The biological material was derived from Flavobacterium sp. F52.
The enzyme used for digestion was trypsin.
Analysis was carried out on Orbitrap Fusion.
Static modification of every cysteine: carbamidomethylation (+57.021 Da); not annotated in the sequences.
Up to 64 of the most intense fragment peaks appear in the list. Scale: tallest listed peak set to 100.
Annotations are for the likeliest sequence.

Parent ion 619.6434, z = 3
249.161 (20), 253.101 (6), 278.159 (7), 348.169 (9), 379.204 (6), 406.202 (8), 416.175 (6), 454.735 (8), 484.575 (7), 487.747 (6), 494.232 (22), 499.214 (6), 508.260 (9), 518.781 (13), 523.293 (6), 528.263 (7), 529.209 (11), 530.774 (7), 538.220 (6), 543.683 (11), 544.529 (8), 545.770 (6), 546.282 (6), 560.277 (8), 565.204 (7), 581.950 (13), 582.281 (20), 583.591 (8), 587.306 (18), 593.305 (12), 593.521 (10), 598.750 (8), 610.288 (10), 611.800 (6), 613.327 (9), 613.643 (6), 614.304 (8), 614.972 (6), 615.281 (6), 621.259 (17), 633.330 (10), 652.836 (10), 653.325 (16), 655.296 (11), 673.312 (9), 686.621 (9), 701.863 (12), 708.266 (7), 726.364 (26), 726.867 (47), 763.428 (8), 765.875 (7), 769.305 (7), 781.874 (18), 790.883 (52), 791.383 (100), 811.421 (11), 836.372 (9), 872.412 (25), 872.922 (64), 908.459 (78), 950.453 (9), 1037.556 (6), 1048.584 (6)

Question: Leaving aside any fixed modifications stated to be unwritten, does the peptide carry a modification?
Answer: No, there is none to report.

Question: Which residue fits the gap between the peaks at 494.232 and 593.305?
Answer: Peak-to-peak difference 99.073; matches valine (V), residue mass 99.068.

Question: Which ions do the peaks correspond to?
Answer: 494.23 is y4, 593.31 is y5 +V, 811.42 is y7 +AF, 908.46 is y8 +P, 454.74 is y8++, 518.78 is y9++ +K, 587.31 is y10++ +H, 652.84 is y11++ +M, 726.36 is y12++ +F, 484.58 is y12+++, 790.88 is y13++ +E, 872.41 is y14++ +Y, 581.95 is y14+++, 406.20 is b3 +IYE, 781.87 is y13-H2O++, 249.16 is a2, 613.64 is precursor-H2O+++, 416.18 is int. FMH, 582.28 is y14+++ isotope

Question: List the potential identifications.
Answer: IYEFMHKPAFVFDGR, probability 99%